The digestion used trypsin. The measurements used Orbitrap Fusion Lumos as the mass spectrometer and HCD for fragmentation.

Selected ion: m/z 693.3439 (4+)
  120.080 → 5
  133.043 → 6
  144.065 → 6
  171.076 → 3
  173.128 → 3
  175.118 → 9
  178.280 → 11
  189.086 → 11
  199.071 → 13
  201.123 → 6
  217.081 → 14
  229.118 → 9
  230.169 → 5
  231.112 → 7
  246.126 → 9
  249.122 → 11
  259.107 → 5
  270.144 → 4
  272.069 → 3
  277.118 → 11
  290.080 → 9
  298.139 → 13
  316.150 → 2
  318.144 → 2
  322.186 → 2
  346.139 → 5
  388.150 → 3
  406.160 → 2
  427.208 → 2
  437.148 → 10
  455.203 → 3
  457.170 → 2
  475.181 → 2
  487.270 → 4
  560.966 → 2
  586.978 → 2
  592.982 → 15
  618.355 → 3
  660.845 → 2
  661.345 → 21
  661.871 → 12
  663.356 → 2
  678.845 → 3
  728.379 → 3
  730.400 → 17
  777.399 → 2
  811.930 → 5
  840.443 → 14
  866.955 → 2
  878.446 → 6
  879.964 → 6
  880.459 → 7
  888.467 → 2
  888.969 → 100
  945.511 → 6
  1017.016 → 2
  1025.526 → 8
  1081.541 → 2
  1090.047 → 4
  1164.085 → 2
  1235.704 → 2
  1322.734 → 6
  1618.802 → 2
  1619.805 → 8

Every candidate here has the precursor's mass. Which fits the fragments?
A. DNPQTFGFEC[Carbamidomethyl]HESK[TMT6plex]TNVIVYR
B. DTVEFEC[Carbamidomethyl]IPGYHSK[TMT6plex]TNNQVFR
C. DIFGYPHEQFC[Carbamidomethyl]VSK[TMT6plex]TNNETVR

The answer is B.

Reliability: 99%
Marked peaks:
mz,ion
175.12,y1
322.19,y2
663.36,y5
777.40,y6
878.45,y7
1235.70,y8
618.36,y8(2+)
1322.73,y9
661.87,y9(2+)
730.40,y10(2+)
487.27,y10(3+)
811.93,y11(2+)
840.44,y12(2+)
888.97,y13(2+)
592.98,y13(3+)
945.51,y14(2+)
1025.53,y15(2+)
1090.05,y16(2+)
217.08,b2
316.15,b3
879.96,y13-H2O(2+)
880.46,y13-NH3(2+)
1017.02,y15-NH3(2+)
1081.54,y16-NH3(2+)
199.07,b2-H2O
298.14,b3-H2O
189.09,a2
173.13,internal TV-CO
201.12,internal TV
229.12,internal VE
249.12,internal EF-CO
259.11,internal EF-H2O
272.07,internal EC[Carbamidomethyl]-H2O
277.12,internal EF
290.08,internal EC[Carbamidomethyl]
318.14,internal PGY
388.15,internal EFE-H2O
406.16,internal EFE
437.15,internal FEC[Carbamidomethyl]
455.20,internal PGYH
120.08,imm(F)
133.04,imm(C(cam))
230.17,tag ion